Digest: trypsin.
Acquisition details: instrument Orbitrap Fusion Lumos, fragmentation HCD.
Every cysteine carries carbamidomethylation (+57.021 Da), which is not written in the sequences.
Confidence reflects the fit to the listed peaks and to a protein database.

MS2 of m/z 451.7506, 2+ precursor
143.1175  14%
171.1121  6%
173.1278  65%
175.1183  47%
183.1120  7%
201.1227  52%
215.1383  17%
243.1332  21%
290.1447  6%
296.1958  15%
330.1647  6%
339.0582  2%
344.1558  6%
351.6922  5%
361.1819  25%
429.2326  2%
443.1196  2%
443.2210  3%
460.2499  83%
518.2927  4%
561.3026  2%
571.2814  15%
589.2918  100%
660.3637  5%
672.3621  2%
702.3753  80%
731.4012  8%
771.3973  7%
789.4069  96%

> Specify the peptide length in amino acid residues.
Its length is 8 residues.

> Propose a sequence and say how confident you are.
ISIEVADR
Certainty: almost certain

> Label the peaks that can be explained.
589.2918 y5, 789.4069 y7, 460.2499 y4, 702.3753 y6, 173.1278 a2, 201.1227 b2, 175.1183 y1, 361.1819 y3, 243.1332 internal-IE, 215.1383 internal-IE-CO, 296.1958 b3-H2O, 571.2814 y5-H2O, 143.1175 internal-VA-CO, 771.3973 y7-H2O, 183.1120 b2-H2O, 344.1558 y3-NH3, 330.1647 internal-SIE, 171.1121 internal-VA, 290.1447 y2, 351.6922 y6²⁺, 443.2210 y4-NH3, 429.2326 internal-SIEV

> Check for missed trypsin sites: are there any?
Missed sites: 0.